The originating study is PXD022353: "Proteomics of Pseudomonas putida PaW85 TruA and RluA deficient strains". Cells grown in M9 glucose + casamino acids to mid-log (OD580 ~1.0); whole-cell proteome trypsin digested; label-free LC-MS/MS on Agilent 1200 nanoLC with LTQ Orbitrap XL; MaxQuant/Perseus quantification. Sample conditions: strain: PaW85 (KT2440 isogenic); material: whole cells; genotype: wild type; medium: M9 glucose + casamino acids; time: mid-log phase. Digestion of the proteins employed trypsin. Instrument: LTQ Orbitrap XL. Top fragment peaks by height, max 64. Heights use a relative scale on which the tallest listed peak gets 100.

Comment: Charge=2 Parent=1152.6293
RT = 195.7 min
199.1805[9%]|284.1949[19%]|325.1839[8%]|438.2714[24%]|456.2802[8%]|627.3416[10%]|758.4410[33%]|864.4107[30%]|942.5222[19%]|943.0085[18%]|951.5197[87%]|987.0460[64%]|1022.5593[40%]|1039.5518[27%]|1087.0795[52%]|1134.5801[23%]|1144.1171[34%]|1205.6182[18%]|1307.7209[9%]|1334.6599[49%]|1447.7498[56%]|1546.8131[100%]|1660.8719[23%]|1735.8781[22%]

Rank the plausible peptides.
ILGATIDQNAHAELVNKLAAEI
Reliability: confident

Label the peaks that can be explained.
  199.18 a(2)
  284.19 b(3)
  438.27 b(5)-H2O
  456.28 b(5)
  758.44 y(7)
  942.52 b(18)-H2O 2+
  943.01 b(18)-NH3 2+
  951.52 b(18) 2+
  987.05 b(19) 2+
  1022.56 b(20) 2+
  1039.55 y(20) 2+
  1087.08 b(21) 2+
  1134.58 b(11)
  1144.12 precursor-NH3 2+
  1205.62 b(12)
  1307.72 y(12)
  1334.66 b(13)
  1447.75 b(14)
  1546.81 b(15)
  1660.87 b(16)
  1735.88 y(16)

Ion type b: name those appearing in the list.
b3, b5, b11, b12, b13, b14, b15, b16, b18, b19, b20 and b21.